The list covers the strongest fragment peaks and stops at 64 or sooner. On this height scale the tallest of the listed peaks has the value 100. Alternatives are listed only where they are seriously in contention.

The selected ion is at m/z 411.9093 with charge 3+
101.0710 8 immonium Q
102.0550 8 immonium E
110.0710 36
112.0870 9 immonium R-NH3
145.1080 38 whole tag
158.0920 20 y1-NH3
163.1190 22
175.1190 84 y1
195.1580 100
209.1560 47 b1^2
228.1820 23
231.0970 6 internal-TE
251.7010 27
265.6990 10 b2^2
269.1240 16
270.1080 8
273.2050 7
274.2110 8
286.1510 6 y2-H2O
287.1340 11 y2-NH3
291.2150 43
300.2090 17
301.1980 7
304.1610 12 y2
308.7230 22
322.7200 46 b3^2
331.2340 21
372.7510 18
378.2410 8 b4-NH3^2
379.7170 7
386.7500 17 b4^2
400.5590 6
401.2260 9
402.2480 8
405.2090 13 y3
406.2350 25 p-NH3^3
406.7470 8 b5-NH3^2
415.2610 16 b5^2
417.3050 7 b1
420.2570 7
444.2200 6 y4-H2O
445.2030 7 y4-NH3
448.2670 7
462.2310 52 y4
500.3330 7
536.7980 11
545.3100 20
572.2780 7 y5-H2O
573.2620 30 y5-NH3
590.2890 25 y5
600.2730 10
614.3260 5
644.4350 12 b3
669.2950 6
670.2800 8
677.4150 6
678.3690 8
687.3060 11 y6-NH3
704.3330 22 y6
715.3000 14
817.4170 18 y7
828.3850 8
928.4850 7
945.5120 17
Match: [iTRAQ4plex]-K[iTRAQ4plex]LNQGTER
Confidence in the match: high, 99%
Competing matches: -
Modifications: an iTRAQ 4-plex tag on the N-terminus and an iTRAQ 4-plex tag on K1; Molecular formula: C46[13C]6H92N16[15N]2O16; Error: -1.6 ppm; Share of listed intensity explained: 52%; Bond coverage: 7 of 7; From protein: NADPH--cytochrome P450 reductase (Por, P37040); Residues: 291-298; Observed mass: 1232.706 Da; Stretches of unproven order: none

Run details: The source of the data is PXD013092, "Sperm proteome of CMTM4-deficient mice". Sample origin: Mus musculus. Conditions of this sample: material: sperm; itraq mix: Cmtm4 knockout and wild type. The digest was prepared with trypsin. Mass spectrometer used: Q Exactive.